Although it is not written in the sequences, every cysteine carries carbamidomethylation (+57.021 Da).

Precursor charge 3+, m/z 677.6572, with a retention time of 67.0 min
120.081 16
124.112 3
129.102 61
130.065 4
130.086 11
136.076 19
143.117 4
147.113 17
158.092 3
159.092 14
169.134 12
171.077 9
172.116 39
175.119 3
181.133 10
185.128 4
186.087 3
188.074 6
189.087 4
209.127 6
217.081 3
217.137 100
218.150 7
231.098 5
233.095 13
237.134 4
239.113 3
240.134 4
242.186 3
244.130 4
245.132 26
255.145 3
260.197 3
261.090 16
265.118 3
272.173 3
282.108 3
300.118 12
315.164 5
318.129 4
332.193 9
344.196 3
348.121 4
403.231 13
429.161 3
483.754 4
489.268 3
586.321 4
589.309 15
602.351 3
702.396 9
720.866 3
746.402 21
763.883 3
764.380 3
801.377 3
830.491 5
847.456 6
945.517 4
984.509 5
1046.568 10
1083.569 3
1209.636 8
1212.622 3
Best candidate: MLMESTEYTDKLWANAK, 99%
Theoretical neutral mass: 2029.9489 Da
Cleavages seen: 12 of 16
Protein match: 8-amino-7-oxononanoate synthase (TDE_2194, Q73KM3)
Precursor neutral mass: 2029.950 Da
Matched peaks:
147.113	y1 +K
218.150	y2 +A
332.193	y3 +N
403.231	y4 +A
589.309	y5 +W
702.396	y6 +L
830.491	y7 +K
945.517	y8 +D
1046.568	y9 +T
1209.636	y10 +Y
763.883	y13++ +STE
245.132	b2 +ML
129.102	y1-H2O
130.086	y1-NH3
315.164	y3-NH3
217.137	a2
158.092	int. AN-CO
171.077	int. ST-H2O
186.087	int. AN
189.087	int. ST
217.081	int. ES
231.098	int. TE
233.095	int. ME-CO
242.186	int. KL
244.130	int. DK
261.090	int. ME
265.118	int. YT
300.118	int. EST-H2O
318.129	int. EST
348.121	int. MES
136.076	imm(Y)
159.092	imm(W)
764.380	y13++ isotope

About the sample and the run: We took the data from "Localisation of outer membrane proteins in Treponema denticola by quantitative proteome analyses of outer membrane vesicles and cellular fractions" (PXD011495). Origin (species): Treponema denticola ATCC 35405. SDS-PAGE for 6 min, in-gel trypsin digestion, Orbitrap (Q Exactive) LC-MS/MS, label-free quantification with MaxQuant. Peptides were generated by digestion with trypsin. The spectra were recorded on Q Exactive.